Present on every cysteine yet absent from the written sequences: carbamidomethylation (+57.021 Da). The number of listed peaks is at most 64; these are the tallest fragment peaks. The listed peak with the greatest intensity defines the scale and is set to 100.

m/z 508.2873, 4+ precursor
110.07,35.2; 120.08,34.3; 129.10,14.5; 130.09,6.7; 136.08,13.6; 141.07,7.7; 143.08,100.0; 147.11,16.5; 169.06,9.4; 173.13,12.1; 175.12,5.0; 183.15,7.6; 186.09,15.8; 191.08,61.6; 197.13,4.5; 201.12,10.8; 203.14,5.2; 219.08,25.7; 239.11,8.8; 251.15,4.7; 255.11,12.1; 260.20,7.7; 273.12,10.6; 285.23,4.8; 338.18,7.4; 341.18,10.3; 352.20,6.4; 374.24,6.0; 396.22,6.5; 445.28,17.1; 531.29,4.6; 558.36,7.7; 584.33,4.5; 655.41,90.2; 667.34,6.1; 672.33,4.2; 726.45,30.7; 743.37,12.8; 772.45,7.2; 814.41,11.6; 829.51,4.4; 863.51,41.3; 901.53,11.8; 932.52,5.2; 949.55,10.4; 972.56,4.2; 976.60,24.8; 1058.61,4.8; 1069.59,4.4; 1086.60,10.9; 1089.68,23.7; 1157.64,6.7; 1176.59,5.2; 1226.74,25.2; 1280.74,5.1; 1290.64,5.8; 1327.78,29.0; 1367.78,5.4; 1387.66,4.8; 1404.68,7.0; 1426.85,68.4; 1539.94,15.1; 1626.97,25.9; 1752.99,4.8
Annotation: H immonium 110.07 | y1-H2O 129.10 | y1-NH3 130.09 | y1 147.11 | internal SI-CO 173.13 | internal AN 186.09 | a2 191.08 | internal SI 201.12 | b2 219.08 | internal TH 239.11 | internal HL 251.15 | internal ANS-H2O 255.11 | y2 260.20 | internal ANS 273.12 | internal VTH 338.18 | internal THL 352.20 | y3 374.24 | internal PIAN 396.22 | y4 445.28 | y5 558.36 | y6 655.41 | y7 726.45 | y8 863.51 | y9 976.60 | y10 1089.68 | y11 1226.74 | y12 1327.78 | y13 1426.85 | y14 1539.94 | y15 1626.97
Peptide call: SMANSIVTHLLHAPIANLK
Chance of being right: 0.99
Molecular formula: C90H152N26O25S | Calculated mass: 2029.1143 Da | Share of listed intensity explained: 65% | Cleavages seen: 16 of 18 | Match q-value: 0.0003 | Order not fixed by the main ion series: S1-M2, A3-N4

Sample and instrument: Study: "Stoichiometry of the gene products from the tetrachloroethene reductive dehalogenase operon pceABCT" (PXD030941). Peptides were generated by digestion with trypsin. What were the spectra measured on? Orbitrap Exploris 480.